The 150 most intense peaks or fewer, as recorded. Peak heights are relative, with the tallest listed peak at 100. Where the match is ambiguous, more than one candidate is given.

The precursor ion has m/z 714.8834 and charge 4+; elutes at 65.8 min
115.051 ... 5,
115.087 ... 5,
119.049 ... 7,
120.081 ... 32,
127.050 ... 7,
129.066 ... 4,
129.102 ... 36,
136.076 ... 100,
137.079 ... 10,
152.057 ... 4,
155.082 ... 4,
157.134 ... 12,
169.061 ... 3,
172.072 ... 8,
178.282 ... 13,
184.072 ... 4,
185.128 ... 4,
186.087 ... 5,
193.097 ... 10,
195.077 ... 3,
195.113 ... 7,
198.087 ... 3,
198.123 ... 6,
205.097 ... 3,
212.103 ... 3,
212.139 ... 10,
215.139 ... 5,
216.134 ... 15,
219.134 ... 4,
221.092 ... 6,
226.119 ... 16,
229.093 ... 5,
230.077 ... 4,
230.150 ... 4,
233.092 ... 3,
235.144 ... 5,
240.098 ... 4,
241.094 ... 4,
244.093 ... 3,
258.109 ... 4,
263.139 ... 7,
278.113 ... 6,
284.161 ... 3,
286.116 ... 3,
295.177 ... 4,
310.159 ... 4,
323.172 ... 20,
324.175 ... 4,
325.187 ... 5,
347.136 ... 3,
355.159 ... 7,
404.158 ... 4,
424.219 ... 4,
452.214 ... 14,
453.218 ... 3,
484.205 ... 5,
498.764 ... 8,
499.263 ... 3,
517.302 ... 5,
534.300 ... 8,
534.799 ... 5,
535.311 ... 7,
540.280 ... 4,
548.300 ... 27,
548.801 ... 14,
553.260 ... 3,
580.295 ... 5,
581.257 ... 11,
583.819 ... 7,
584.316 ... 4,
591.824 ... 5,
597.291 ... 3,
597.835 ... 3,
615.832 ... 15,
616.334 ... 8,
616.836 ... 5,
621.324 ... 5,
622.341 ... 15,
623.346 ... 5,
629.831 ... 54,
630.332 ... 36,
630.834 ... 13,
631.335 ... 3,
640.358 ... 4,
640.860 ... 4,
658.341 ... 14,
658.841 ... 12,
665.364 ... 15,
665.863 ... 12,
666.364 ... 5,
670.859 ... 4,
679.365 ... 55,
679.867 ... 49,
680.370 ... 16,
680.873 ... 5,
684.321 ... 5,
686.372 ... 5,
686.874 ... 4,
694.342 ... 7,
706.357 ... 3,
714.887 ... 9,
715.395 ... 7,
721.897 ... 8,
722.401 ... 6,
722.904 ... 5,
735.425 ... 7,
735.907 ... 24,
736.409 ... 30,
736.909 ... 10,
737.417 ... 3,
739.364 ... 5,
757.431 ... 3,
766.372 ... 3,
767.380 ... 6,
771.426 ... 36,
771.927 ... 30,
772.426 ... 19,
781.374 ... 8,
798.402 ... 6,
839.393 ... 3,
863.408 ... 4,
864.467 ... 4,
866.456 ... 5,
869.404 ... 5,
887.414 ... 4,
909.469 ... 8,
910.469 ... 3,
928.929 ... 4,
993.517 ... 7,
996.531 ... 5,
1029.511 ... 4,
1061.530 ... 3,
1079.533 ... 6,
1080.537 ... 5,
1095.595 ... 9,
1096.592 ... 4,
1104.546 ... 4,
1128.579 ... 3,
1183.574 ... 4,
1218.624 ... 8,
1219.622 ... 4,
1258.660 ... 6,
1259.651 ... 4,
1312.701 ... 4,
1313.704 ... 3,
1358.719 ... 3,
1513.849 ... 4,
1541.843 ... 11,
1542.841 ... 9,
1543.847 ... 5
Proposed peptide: TKPFHRKFSELVAPGHVQWM[Oxidation]AVFK 0.85; or something unlisted 0.15
Mass error: -0.4 ppm; Explained intensity: 32%; Backbone bonds with an ion: 6 of 23; From protein: Serine/threonine-protein kinase MRCK beta (Cdc42bpb, Q7TT50); Position in protein: 1362-1385; Species: Mus musculus; Observed mass: 2855.504 Da
Peak assignments: 658.341 y11(2+); 230.150 b2 +TK; 1258.660 b10; 629.831 b10(2+); 686.372 b11(2+) +L; 735.907 b12(2+) +V; 1541.843 b13 +A; 771.426 b13(2+); 798.402 b20(3+); 129.102 y1-H2O; 212.139 b2-H2O; 621.324 b10-NH3(2+); 1513.849 a13; 226.119 int APG; 120.081 Imm-F; 630.332 b10(2+) 13C; 630.834 b10(2+) 13C2; 631.335 b10(2+) 13C3; 658.841 y11(2+) 13C; 686.874 b11(2+) 13C; 736.409 b12(2+) 13C; 736.909 b12(2+) 13C2; 737.417 b12(2+) 13C3; 771.927 b13(2+) 13C; 772.426 b13(2+) 13C2; 1542.841 b13 13C; 1543.847 b13 13C2

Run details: Derived from Mus musculus. The proteins were cleaved with trypsin. Instrument and fragmentation method: LTQ Orbitrap, HCD.